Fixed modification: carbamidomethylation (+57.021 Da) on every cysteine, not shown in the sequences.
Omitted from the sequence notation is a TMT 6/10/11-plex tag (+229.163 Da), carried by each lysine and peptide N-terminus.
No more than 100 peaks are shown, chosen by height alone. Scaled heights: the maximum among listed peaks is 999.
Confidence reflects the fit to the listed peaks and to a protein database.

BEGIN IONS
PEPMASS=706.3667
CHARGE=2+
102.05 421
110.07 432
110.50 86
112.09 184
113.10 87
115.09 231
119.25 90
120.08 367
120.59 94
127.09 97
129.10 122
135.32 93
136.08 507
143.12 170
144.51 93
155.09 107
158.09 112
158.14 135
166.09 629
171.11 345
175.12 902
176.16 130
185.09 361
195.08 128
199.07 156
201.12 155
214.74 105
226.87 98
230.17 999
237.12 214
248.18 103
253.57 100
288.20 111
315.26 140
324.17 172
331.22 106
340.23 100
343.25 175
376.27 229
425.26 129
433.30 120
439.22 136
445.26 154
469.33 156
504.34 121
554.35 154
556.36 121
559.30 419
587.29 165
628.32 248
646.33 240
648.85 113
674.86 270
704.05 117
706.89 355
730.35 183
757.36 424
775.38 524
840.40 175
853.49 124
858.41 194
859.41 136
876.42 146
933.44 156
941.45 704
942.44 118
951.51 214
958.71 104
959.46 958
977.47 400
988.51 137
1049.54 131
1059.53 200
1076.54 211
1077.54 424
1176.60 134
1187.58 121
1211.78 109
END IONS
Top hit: TNNSETTVVAF
Est. probability: 0.99
Formula: C58[13C]4H99N14[15N]O22 | Monoisotopic mass: 1410.7194 Da | Share of listed intensity explained: 38% | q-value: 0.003 | Protein: Glycogen [starch] synthase (NEMVEDRAFT_v1g164483, A7RZD4) | Location: 345-355 | Taxon: Nematostella vectensis | Observed mass: 1410.719 Da | Order not shown by the fragments: none
Assignments: 166.09 [y1], 237.12 [y2], 331.22 [b1], 445.26 [b2], 559.30 [b3], 646.33 [b4], 775.38 [b5], 876.42 [b6], 977.47 [b7], 1076.54 [b8], 628.32 [b4-H2O], 757.36 [b5-H2O], 858.41 [b6-H2O], 959.46 [b7-H2O], 102.05 [E immonium], 120.08 [F immonium], 230.17 [whole tag], 859.41 [b6-H2O isotope]

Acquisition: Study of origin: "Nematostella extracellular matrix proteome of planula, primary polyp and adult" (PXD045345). The sample was obtained from Nematostella vectensis. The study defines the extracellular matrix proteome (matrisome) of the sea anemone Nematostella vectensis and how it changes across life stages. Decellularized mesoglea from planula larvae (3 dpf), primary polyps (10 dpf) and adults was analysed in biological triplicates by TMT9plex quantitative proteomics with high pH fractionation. Experimental condition: material: decellularized mesoglea (extracellular matrix). Digestion protease: trypsin. Measured on Q Exactive.